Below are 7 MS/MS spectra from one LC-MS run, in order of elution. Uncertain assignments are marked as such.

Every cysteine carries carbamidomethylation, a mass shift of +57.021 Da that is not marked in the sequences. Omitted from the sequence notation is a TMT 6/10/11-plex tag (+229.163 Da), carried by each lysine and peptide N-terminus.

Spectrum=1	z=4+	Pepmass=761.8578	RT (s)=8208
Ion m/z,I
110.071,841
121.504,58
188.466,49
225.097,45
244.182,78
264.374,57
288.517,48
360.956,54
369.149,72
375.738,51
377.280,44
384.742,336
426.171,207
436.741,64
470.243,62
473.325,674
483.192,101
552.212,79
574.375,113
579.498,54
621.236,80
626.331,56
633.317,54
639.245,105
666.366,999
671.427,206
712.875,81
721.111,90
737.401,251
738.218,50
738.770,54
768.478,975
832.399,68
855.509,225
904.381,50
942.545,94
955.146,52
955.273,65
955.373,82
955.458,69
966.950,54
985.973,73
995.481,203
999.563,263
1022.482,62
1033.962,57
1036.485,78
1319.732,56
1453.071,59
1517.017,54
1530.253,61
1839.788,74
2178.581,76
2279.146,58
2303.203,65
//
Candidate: AEQTGRPGPQSM(+15.99)DGSVASS(+79.97)HAPVTHGR via the M+2 peak - 15%; else AEQTGRPGPQSM(+15.99)DGSVAS(+79.97)SHAPVTHGR via the M+2 peak - 15%; else AEQTGRPGPQS(+79.97)M(+15.99)DGSVASSHAPVTHGR via the M+2 peak - 15%; else AEQTGRPGPQSM(+15.99)DGS(+79.97)VASSHAPVTHGR via the M+2 peak - 10%
The doubt is over which residue is modified.
Peak annotations for the first candidate: 110.071 -> H immonium, 436.741 -> b6++, 470.243 -> y4, 626.331 -> b10++, 666.366 -> y6, 737.401 -> y7

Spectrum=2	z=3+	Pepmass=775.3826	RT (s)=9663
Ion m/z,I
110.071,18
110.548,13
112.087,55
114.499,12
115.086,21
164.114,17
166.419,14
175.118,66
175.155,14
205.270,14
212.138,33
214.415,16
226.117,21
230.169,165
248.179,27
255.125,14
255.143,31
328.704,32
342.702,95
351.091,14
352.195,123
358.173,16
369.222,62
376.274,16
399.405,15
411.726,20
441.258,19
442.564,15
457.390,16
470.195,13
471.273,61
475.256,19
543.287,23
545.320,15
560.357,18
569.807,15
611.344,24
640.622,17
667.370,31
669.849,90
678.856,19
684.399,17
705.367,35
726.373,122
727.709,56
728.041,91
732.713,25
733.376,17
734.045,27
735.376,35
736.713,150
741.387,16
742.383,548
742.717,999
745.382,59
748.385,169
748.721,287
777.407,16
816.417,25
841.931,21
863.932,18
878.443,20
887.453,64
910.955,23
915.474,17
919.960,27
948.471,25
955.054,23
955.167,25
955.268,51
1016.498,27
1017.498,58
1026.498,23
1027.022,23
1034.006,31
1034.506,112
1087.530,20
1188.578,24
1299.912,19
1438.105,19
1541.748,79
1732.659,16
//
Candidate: T(+79.97)ASGRPGAGATAEAATTSSPPR via the M+1 peak - 55%; else TAS(+79.97)GRPGAGATAEAATTSSPPR via the M+1 peak - 45%
The doubt is over which residue is modified.
Peak annotations for the first candidate: 112.087 -> R-NH3 immonium, 175.118 -> y1, 226.117 -> int. PGA, 230.169 -> cleaved tag, 255.143 -> y2-NH3, 342.702 -> b5-H3PO4++, 352.195 -> y3-NH3, 369.222 -> y3, 471.273 -> b3-H3PO4, 543.287 -> y5, 569.807 -> b11-H3PO4++, 669.849 -> b13-H3PO4++, 684.399 -> b5-H3PO4, 705.367 -> b14-H3PO4++, 742.383 -> p-H3PO4+++, 742.717 -> p-H3PO4+++ iso1, 745.382 -> y7, 816.417 -> y8, 841.931 -> b17-H3PO4++, 887.453 -> y9, 948.471 -> y21-NH3++, 1016.498 -> y10, 1017.498 -> y10 iso1, 1087.530 -> y11, 1188.578 -> y12, 1541.748 -> y17

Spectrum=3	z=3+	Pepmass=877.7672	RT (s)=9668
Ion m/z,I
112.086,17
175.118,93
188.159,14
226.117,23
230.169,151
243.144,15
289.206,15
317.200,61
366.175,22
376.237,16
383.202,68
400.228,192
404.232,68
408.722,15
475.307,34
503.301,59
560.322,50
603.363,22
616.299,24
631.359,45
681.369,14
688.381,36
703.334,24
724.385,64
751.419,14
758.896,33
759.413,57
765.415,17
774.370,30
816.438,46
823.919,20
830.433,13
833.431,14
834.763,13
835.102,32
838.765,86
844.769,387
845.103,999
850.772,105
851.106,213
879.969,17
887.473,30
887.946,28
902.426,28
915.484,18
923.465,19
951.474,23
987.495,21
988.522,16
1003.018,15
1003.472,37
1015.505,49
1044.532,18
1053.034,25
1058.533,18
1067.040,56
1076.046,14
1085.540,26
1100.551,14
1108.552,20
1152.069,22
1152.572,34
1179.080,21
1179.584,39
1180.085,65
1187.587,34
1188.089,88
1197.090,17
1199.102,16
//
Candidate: SSVGAGAGAES(+79.97)SKTQASSEPQR via the M+1 peak - 95%
Peak annotations: 112.086 -> R-NH3 immonium, 175.118 -> y1, 226.117 -> int. PQ, 230.169 -> cleaved tag, 289.206 -> a1, 317.200 -> b1, 376.237 -> a2, 383.202 -> y3-NH3, 400.228 -> y3, 404.232 -> b2, 475.307 -> a3, 503.301 -> b3, 560.322 -> b4, 603.363 -> a5, 616.299 -> y5, 631.359 -> b5, 688.381 -> b6, 703.334 -> y6, 724.385 -> y11++, 758.896 -> y12-H3PO4++, 759.413 -> b7, 765.415 -> b13-H3PO4++, 774.370 -> y7, 816.438 -> b8, 844.769 -> p-H3PO4+++, 845.103 -> p-H3PO4+++ iso1, 879.969 -> b15-H3PO4++, 887.473 -> b9, 902.426 -> y8, 915.484 -> b16-H3PO4++, 951.474 -> y17-H3PO4++, 1003.472 -> y9, 1015.505 -> y19-H3PO4++, 1067.040 -> b19-H3PO4++, 1085.540 -> b11-H3PO4, 1108.552 -> y21-H3PO4++, 1179.584 -> b21-H3PO4++, 1180.085 -> b21-H3PO4++ iso1

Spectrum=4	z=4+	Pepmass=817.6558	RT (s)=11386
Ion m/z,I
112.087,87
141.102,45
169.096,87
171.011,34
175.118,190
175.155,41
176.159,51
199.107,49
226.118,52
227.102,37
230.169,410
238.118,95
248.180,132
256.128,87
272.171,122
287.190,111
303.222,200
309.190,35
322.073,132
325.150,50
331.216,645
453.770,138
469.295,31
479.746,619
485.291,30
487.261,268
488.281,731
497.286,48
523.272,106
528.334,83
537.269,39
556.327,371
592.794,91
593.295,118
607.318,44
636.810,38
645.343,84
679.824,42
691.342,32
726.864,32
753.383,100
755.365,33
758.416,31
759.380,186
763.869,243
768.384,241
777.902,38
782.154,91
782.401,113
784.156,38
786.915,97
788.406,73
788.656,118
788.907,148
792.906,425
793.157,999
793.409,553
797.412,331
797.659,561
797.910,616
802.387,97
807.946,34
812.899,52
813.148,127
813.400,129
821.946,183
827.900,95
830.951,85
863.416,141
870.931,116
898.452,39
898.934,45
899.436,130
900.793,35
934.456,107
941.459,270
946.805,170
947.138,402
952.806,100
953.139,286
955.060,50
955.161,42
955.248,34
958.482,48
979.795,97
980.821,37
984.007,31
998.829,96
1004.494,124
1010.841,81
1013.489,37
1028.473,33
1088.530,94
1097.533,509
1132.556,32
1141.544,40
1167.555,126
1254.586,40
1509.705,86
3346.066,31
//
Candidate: TPGAPPRS(+79.97)PAGTAAAGAPASSPEPSMRPGTGR via the M+1 peak - 99%
Peak annotations: 112.087 -> R-NH3 immonium, 141.102 -> int. AP-CO, 169.096 -> int. AP, 175.118 -> y1, 199.107 -> int. PE-CO, 226.118 -> int. PGA, 227.102 -> int. PE, 230.169 -> cleaved tag, 238.118 -> int. PAS-H2O, 256.128 -> int. PAS, 303.222 -> a1, 331.216 -> b1, 453.770 -> b7++, 479.746 -> y9++, 485.291 -> b3, 487.261 -> y5, 488.281 -> b8-H3PO4++, 528.334 -> a4, 537.269 -> b8++, 556.327 -> b4, 592.794 -> y11++, 593.295 -> y11++ iso1, 679.824 -> y13++, 691.342 -> b12-H2O++, 726.864 -> b13-H2O++, 763.869 -> y15++, 792.906 -> p-H3PO4++++, 793.157 -> p-H3PO4++++ iso1, 793.409 -> p-H3PO4++++ iso2, 812.899 -> p-H2O++++, 813.148 -> p-NH3++++, 813.400 -> p-NH3++++ iso1, 821.946 -> b17-H3PO4++, 827.900 -> y17++, 863.416 -> y18++, 870.931 -> b17++, 898.934 -> y19++, 899.436 -> y19++ iso1, 934.456 -> y20++, 941.459 -> y9-NH3, 958.482 -> y9, 1013.489 -> y22++, 1088.530 -> y24-H2O++, 1097.533 -> y24++, 1167.555 -> y11-NH3, 1254.586 -> y12-NH3, 1509.705 -> y15-NH3

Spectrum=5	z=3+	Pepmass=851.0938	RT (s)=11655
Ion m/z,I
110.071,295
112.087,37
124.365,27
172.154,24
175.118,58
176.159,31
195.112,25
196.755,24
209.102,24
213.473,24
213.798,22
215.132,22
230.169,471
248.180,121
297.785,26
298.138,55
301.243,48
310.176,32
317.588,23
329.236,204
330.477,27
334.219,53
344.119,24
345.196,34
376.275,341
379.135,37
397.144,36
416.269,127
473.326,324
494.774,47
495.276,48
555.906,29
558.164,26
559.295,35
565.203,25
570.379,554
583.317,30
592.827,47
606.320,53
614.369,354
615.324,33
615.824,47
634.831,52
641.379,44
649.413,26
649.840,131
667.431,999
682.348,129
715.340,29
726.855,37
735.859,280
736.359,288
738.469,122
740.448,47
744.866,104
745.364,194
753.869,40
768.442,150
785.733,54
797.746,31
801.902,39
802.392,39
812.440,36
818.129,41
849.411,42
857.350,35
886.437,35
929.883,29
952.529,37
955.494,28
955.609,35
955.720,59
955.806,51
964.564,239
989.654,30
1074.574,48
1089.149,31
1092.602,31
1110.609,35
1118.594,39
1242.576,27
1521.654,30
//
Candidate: VSPTPGPSS(+79.97)AHGSDPEAPPPK via the M+1 peak - 60%; else VSPTPGPSSAHGS(+79.97)DPEAPPPK via the M+1 peak - 35%
The doubt is over which residue is modified.
Peak annotations for the first candidate: 110.071 -> H immonium, 195.112 -> int. PP, 209.102 -> int. AH, 230.169 -> cleaved tag, 298.138 -> int. PEA, 301.243 -> a1, 329.236 -> b1, 334.219 -> y4++, 376.275 -> y1, 397.144 -> int. HGSD, 416.269 -> b2, 473.326 -> y2, 570.379 -> y3, 614.369 -> b4, 615.324 -> b11-H3PO4++, 615.824 -> b11-H3PO4++ iso1, 667.431 -> y4, 738.469 -> y5, 740.448 -> a6, 744.866 -> b14-H3PO4++, 745.364 -> b14-H3PO4++ iso1, 768.442 -> b6, 952.529 -> b8, 964.564 -> y7

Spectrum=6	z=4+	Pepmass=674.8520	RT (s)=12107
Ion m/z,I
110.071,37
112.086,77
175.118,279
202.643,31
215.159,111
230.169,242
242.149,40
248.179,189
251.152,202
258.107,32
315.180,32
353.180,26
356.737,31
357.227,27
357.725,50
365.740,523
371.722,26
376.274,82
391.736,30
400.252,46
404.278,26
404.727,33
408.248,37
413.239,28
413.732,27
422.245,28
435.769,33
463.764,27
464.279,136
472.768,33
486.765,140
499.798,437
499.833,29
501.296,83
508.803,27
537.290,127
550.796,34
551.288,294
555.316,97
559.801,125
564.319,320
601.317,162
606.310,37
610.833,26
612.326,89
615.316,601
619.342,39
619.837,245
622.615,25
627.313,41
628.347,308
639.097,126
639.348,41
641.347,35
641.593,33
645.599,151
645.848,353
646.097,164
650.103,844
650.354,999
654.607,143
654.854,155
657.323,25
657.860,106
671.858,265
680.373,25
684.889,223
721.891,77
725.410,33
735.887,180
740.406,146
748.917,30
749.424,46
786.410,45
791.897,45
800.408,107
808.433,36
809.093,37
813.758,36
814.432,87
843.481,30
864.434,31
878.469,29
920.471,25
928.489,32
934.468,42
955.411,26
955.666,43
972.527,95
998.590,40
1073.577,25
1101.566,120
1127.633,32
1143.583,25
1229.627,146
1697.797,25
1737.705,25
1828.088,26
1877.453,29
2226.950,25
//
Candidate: RDQLTEEQLQEAGAS(+79.97)PTKR via the M+1 peak - 98%
Peak annotations: 112.086 -> R-NH3 immonium, 175.118 -> y1, 230.169 -> cleaved tag, 242.149 -> b2-H2O++, 251.152 -> b2++, 258.107 -> int. EQ, 315.180 -> b3++, 356.737 -> y4-H2O++, 357.227 -> y4-NH3++, 365.740 -> y4++, 371.722 -> b4++, 400.252 -> y5-H3PO4++, 413.239 -> b5-H2O++, 413.732 -> b5-NH3++, 422.245 -> b5++, 435.769 -> y6-H3PO4++, 464.279 -> y7-H3PO4++, 486.765 -> b6++, 499.798 -> y8-H3PO4++, 501.296 -> b2, 551.288 -> b7++, 564.319 -> y9-H3PO4++, 606.310 -> b8-H2O++, 612.326 -> b3-NH3, 615.316 -> b8++, 628.347 -> y10-H3PO4++, 650.103 -> p-H3PO4++++, 650.354 -> p-H3PO4++++ iso1, 671.858 -> b9++, 684.889 -> y11-H3PO4++, 725.410 -> b4-NH3, 735.887 -> b10++, 748.917 -> y12-H3PO4++, 749.424 -> y12-H3PO4++ iso1, 791.897 -> b11-NH3++, 800.408 -> b11++, 843.481 -> b5, 864.434 -> b13++, 928.489 -> y15-H3PO4++, 934.468 -> b15-H3PO4++, 972.527 -> b6, 998.590 -> y8-H3PO4, 1073.577 -> a7, 1101.566 -> b7, 1127.633 -> y9-H3PO4, 1229.627 -> b8

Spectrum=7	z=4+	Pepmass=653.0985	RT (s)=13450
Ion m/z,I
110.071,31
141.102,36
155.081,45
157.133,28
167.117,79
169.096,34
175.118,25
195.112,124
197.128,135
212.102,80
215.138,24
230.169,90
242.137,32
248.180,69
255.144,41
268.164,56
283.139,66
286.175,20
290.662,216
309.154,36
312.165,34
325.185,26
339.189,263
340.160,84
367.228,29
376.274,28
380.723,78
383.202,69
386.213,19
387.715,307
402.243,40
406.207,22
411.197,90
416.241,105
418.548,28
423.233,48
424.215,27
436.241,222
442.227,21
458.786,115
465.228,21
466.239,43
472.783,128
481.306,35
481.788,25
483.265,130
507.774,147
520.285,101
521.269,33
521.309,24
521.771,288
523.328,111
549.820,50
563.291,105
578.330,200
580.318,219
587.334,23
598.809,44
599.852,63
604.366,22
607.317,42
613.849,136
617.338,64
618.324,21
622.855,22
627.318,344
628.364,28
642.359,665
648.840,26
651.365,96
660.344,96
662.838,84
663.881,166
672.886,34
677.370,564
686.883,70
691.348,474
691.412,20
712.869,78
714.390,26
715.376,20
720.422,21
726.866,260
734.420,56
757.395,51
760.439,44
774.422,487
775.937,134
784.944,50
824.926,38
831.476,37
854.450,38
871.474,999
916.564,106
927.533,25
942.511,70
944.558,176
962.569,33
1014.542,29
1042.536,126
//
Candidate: HRPAS(+79.97)ALPGGAGALTAPPPPPGGPR via the M+1 peak - 99%
Peak annotations: 110.071 -> H immonium, 141.102 -> int. PA-CO, 155.081 -> int. PG, 167.117 -> int. PP-CO, 169.096 -> int. PA, 175.118 -> y1, 195.112 -> int. PP, 197.128 -> int. LT-H2O, 212.102 -> int. PGG, 215.138 -> int. LT, 230.169 -> cleaved tag, 242.137 -> y5++, 255.144 -> y2-NH3, 268.164 -> int. LPG, 283.139 -> int. PGGA, 286.175 -> int. ALT, 290.662 -> y6++, 309.154 -> int. PPGG, 312.165 -> y3-NH3, 325.185 -> int. LPGG, 339.189 -> y7++, 340.160 -> int. PGGAG, 367.228 -> b1, 380.723 -> b5-H3PO4++, 386.213 -> y4, 387.715 -> y8++, 406.207 -> int. PPPGG, 411.197 -> int. PGGAGA, 416.241 -> b6-H3PO4++, 418.548 -> b10+++, 436.241 -> y9++, 442.227 -> b11+++, 465.228 -> b6++, 466.239 -> y5-NH3, 472.783 -> b7-H3PO4++, 483.265 -> y5, 521.309 -> b8-H3PO4++, 521.771 -> b7++, 523.328 -> b2, 549.820 -> b9-H3PO4++, 563.291 -> y6-NH3, 578.330 -> b10-H3PO4++, 580.318 -> y6, 598.809 -> b9++, 613.849 -> b11-H3PO4++, 627.318 -> b10++, 642.359 -> b12-H3PO4++, 660.344 -> y7-NH3, 662.838 -> b11++, 677.370 -> y7, 691.348 -> b12++, 691.412 -> b4, 726.866 -> b13++, 734.420 -> b14-H3PO4++, 757.395 -> y8-NH3, 760.439 -> b5-H3PO4, 774.422 -> y8, 784.944 -> b15-H3PO4++, 824.926 -> b15-H2O++, 831.476 -> b6-H3PO4, 854.450 -> y9-NH3, 871.474 -> y9, 942.511 -> y10, 944.558 -> b7-H3PO4, 1014.542 -> a7, 1042.536 -> b7

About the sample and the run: The sample material stems from Chlamydomonas reinhardtii. The sample: method: TMT 6-plex, Q Exactive Plus. The digest was prepared with trypsin. Fragmentation by HCD.